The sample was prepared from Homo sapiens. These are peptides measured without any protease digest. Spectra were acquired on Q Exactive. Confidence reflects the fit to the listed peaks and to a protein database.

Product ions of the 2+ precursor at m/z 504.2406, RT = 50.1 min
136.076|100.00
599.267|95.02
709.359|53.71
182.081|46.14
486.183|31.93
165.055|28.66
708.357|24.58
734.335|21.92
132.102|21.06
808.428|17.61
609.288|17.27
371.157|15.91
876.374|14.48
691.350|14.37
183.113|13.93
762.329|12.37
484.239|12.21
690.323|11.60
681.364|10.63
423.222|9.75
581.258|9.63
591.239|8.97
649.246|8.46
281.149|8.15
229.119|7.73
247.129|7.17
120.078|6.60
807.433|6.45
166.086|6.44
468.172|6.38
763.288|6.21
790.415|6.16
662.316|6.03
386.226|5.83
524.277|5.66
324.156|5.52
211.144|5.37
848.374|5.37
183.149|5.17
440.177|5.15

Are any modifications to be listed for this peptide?
No, nothing to report.

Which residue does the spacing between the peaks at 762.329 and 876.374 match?
The residue matching the gap of 114.045 is asparagine (N), residue mass 114.043.

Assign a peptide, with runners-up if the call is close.
LPSGEDYNL (prob. 99%)

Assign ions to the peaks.
immonium Y	136.076
b6	599.267
int(PSGED)	486.183
a7	734.335
y1	132.102
int(PSGE)	371.157
b8	876.374
b7	762.329
b5	484.239
b6-H2O	581.258
int(PSGEDY)	649.246
y2-NH3	229.119
b2	211.144
a8	848.374
a2	183.149

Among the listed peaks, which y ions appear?
y1.

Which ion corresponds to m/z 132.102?
Assignment for m/z 132.102: y1, i.e. the last residue (L), charge 1+.

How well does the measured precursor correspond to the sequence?
The error is +5.9 ppm relative to the theoretical m/z of 504.2376.